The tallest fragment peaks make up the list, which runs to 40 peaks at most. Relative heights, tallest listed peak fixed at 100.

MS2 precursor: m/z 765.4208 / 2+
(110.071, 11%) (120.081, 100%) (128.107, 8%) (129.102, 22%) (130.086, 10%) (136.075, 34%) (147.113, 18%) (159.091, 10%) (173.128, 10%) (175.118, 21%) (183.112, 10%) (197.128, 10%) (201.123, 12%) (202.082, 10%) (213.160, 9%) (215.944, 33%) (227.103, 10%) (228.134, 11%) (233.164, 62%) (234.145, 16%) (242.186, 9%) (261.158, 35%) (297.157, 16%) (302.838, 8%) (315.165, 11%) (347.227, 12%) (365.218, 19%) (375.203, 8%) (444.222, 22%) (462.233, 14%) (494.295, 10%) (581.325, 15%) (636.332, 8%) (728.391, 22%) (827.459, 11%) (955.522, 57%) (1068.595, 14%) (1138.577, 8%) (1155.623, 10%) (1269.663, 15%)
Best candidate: FLNSLGAVFSFISK (99%)
Formula: C74H112N16O19
Calculated mass: 1528.8290 Da
Mass error: -1.3 ppm
Matched intensity: 74%
Cleavages seen: 11 of 13
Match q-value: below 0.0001
Organism: Mus musculus
Observed mass: 1528.827 Da
Residues whose order the peaks leave open: F1-L2, G6-A7
Annotation:
- 120.081: F immonium
- 233.164: a2+
- 955.522: y9+
- 261.158: b2+
- 129.102: y1-H2O+
- 728.391: y6+
- 444.222: b4-H2O+
- 147.113: y1+
- 234.145: y2+
- 297.157: int(LNS-H2O)
- 581.325: y5+
- 1269.663: y12+
- 462.233: b4+
- 1068.595: y10+
- 201.123: int(SL)
- 347.227: y3+
- 827.459: y7+
- 315.165: int(LNS)
- 228.134: int(LN)
- 1155.623: y11+
- 173.128: int(SL-CO)
- 202.082: int(NS)
- 183.112: int(SL-H2O)
- 494.295: y4+
- 130.086: y1-NH3+
- 375.203: b3+

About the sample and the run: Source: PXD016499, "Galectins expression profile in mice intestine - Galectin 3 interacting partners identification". Organism: Mus musculus. Sample details: strain: C57BL/6; material: jejunum enterocytes. Digestion of the proteins employed trypsin. Fragmentation: HCD.